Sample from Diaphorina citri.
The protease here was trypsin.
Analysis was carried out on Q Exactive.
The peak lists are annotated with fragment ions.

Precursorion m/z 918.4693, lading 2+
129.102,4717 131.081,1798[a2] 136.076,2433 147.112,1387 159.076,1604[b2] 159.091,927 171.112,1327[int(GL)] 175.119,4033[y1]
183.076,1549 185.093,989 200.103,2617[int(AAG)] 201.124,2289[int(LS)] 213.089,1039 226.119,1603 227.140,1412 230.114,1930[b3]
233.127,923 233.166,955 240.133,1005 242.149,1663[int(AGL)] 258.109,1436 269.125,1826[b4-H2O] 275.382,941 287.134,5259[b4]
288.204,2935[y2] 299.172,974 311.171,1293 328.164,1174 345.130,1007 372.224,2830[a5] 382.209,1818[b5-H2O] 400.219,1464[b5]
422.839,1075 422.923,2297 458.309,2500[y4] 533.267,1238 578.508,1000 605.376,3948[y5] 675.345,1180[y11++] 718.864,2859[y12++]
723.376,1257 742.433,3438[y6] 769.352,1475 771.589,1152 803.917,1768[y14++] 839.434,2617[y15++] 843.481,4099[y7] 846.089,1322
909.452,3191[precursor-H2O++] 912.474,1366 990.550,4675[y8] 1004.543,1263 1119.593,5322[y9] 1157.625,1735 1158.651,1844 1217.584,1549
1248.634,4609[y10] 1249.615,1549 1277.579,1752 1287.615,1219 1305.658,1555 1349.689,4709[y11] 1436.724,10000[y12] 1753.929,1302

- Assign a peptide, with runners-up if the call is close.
  * SAAGLSTEEFTHFGIIR: 0.99

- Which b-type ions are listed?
  b2, b3, b4 and b5.

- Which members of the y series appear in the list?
  y1, y2, y4, y5, y6, y7, y8, y9, y10, y11, y12, y14 and y15.